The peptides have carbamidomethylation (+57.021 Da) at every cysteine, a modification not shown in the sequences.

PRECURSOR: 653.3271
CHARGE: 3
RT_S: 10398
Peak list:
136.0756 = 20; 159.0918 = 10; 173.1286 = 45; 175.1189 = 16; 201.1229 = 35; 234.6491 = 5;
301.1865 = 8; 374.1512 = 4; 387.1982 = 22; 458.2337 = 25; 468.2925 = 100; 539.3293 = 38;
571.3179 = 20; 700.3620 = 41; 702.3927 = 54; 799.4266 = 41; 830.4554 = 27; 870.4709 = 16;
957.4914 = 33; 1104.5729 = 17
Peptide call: GMNALWNNGGIQYAPPVR
Certainty: 90%
Elemental formula: C87H132N26O24S
Monoisotopic mass: 1956.9629 Da
Precursor mass error: -1.7 ppm
Intensity explained: 47%
Bond coverage: 6 of 17
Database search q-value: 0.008
Taxon: Pseudomonas putida
Neutral mass: 1956.959 Da
Interpreted peaks: 136.08 immonium Y; 159.09 immonium W; 175.12 y1; 234.65 y4++; 374.15 b4; 468.29 y4; 539.33 y5; 702.39 y6; 830.46 y7

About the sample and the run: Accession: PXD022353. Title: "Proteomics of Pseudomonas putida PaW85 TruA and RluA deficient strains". The sample was sourced from Pseudomonas putida KT2440. Sample details: strain: PaW85 (KT2440 isogenic); material: whole cells; genotype: truA deletion; medium: M9 glucose + casamino acids; time: mid-log phase. Digestion protease: trypsin. Tandem mass spectra were obtained on LTQ Orbitrap XL.